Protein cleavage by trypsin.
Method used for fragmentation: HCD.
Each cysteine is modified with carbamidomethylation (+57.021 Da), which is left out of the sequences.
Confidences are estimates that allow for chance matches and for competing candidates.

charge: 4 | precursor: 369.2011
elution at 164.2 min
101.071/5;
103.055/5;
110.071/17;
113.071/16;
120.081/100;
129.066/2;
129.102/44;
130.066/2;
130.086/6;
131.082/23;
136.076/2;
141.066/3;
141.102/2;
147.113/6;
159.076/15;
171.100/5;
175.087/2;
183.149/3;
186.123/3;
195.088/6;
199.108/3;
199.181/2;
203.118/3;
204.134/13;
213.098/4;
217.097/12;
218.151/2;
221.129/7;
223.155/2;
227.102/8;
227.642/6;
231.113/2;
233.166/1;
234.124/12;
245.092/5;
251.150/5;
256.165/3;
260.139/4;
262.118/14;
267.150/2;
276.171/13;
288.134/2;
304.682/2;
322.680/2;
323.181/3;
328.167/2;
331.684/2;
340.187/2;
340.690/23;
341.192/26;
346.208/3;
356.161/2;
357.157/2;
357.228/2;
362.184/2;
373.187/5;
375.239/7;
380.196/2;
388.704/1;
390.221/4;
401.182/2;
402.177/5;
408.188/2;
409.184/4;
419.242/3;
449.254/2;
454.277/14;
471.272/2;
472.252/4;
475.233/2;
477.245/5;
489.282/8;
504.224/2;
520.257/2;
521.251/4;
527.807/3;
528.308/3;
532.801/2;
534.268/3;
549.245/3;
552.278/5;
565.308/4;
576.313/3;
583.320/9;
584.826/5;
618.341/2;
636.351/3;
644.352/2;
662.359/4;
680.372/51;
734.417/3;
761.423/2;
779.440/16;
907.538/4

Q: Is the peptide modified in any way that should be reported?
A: No, none.

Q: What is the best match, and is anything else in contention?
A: GTFNFKVPELHGK, secure

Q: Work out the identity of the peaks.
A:
120.08 imm(F)
680.37 y6
129.10 y1-H2O
341.19 y3
131.08 a2
340.69 y6 2+
110.07 imm(H)
779.44 y7
159.08 b2
262.12 internal FN
454.28 y4
276.17 internal FK
204.13 y2
234.12 internal FN-CO
583.32 y5
227.10 internal PE
489.28 internal NFKV
375.24 internal FKV
195.09 internal HG
130.09 y1-NH3
147.11 y1
227.64 y4 2+
477.25 internal PELH
251.15 internal LH
584.83 y10 2+
171.10 y3 2+
402.18 b4-H2O
390.22 y7 2+
662.36 y6-H2O
907.54 y8
565.31 y5-H2O
409.18 internal FNF
323.18 y3-H2O
186.12 y2-H2O
199.11 internal PE-CO
576.31 y10-NH3 2+
549.25 b5-H2O
534.27 internal PELHG
141.07 b2-H2O
528.31 y9 2+ M+1
527.81 y9 2+
331.68 y6-H2O 2+
288.13 b3-H2O
340.19 internal PEL
380.20 internal ELH
223.16 internal LH-CO
362.18 internal ELH-H2O
761.42 y7-H2O
388.70 b7-H2O 2+

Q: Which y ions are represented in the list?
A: y1, y2, y3, y4, y5, y6, y7, y8, y9 and y10.

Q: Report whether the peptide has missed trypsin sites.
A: 1 missed, following K6.

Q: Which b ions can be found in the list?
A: b2.